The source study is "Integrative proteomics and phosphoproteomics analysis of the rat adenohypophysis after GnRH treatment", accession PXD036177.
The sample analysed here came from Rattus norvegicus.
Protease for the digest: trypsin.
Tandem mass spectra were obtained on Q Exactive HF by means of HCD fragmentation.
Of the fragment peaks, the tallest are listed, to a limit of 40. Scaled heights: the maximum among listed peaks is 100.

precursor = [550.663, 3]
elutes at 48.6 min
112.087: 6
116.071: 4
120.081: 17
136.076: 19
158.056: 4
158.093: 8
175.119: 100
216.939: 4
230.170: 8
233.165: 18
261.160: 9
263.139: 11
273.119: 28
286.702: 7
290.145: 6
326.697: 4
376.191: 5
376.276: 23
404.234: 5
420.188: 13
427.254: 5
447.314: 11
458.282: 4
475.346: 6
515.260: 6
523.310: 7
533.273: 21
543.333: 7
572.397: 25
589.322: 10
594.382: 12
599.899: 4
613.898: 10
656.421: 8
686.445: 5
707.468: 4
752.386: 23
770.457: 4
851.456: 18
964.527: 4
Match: [TMT6plex]-LDMYVLNPVK[TMT6plex]
How sure: secure
Mods: a TMT 6/10/11-plex tag on the N-terminus and a TMT 6/10/11-plex tag on K10; Explained intensity: 30%; Precursor neutral mass: 1648.967 Da; Order not shown by the fragments: L1-D2
Fragment ions:
112.087: 6 (unassigned)
116.071: 4 (unassigned)
120.081: 17 (unassigned)
136.076: 19 (immonium Y)
158.056: 4 (unassigned)
158.093: 8 (unassigned)
175.119: 100 (unassigned)
216.939: 4 (unassigned)
230.170: 8 (intact tag)
233.165: 18 (unassigned)
261.160: 9 (unassigned)
263.139: 11 (unassigned)
273.119: 28 (unassigned)
286.702: 7 (y3^2)
290.145: 6 (unassigned)
326.697: 4 (unassigned)
376.191: 5 (unassigned)
376.276: 23 (y1)
404.234: 5 (unassigned)
420.188: 13 (unassigned)
427.254: 5 (unassigned)
447.314: 11 (unassigned)
458.282: 4 (b2)
475.346: 6 (y2)
515.260: 6 (unassigned)
523.310: 7 (unassigned)
533.273: 21 (unassigned)
543.333: 7 (unassigned)
572.397: 25 (y3)
589.322: 10 (b3)
594.382: 12 (unassigned)
599.899: 4 (unassigned)
613.898: 10 (unassigned)
656.421: 8 (unassigned)
686.445: 5 (y4)
707.468: 4 (unassigned)
752.386: 23 (b4)
770.457: 4 (unassigned)
851.456: 18 (b5)
964.527: 4 (unassigned)